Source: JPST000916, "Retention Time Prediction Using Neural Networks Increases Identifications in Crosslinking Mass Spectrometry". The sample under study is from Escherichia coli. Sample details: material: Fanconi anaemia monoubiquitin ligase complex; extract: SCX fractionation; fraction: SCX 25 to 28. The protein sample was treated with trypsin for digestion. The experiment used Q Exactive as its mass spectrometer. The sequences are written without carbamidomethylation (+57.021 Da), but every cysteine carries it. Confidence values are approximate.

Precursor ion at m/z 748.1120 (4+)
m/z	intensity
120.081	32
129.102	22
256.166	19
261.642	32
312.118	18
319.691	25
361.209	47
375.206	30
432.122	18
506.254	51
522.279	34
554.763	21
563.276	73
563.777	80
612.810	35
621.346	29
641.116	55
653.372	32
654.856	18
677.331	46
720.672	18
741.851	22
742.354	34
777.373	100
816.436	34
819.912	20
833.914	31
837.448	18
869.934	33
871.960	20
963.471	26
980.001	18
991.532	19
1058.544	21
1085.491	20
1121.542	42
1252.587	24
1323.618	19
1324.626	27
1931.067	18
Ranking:
1) HRLDVQFDNVEEAIAMSAM[Oxidation]YAANHLK (confidence 99%)
Modified residues: oxidation on M19 | Molecular formula: C129H201N37O41S2 | Monoisotopic mass: 2988.4222 Da | Share of listed intensity explained: 70% | Bond coverage: 15 of 25 | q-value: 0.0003 | Source protein: Pyruvate kinase II (pykA, P21599) | Position in protein: 352-377 | Organism: Escherichia coli | Precursor neutral mass: 2988.419 Da
What each peak is: F immonium 120.08 | y1-18 129.10 | internal AIA 256.17 | b4^2 261.64 | b6^2 375.21 | b8^2 506.25 | b4 522.28 | b9-17^2 554.76 | b9^2 563.28 | b9^2 iso1 563.78 | b10^2 612.81 | b5 621.35 | y6 653.37 | b11^2 677.33 | b12^2 741.85 | b12^2 iso1 742.35 | b13^2 777.37 | y7 816.44 | b14^2 833.91 | y8 963.47 | y10 1121.54 | y11 1252.59 | y12 1323.62 | y12 iso1 1324.63